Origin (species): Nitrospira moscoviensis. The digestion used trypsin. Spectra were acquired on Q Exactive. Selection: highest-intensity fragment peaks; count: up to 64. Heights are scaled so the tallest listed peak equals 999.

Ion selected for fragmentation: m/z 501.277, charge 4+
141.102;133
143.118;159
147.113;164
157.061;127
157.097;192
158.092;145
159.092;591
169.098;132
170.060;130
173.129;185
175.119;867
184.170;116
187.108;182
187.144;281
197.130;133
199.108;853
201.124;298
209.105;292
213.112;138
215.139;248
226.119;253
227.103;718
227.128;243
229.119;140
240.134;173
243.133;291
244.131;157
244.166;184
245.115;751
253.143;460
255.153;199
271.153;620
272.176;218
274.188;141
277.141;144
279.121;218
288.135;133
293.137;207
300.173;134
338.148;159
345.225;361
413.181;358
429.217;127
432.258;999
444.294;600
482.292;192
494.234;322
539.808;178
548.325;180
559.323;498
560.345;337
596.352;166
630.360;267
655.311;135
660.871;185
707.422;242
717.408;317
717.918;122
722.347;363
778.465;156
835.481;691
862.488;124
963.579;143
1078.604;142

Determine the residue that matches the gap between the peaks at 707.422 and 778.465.
Between the peaks lies a gap of 71.043, matching alanine (A), for which the residue mass is 71.037.

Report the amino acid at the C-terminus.
R, that is, arginine.

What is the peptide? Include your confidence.
GVPEWLELDKGAFKGTVR
Reliability: 0.99

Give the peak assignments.
- y4, 432.258
- y1, 175.119
- y8, 835.481
- imm. W, 159.092
- PEW internal, 413.181
- y13 2+, 717.408
- y6, 707.422
- b2, 157.097
- y9 2+, 482.292
- y12 2+, 660.871
- y10 2+, 539.808
- y11 2+, 596.352
- y7, 778.465
- y1-NH3, 158.092
- y9, 963.579
- y10, 1078.604
- y2, 274.188
- PEWLE internal, 655.311
- EWL internal, 429.217

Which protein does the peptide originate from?
Small ribosomal subunit protein uS4 (rpsD, A0A0K2G9P3), residues 168 to 185.

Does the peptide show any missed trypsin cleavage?
No cut occurred after K10 and K14, so the count is 2.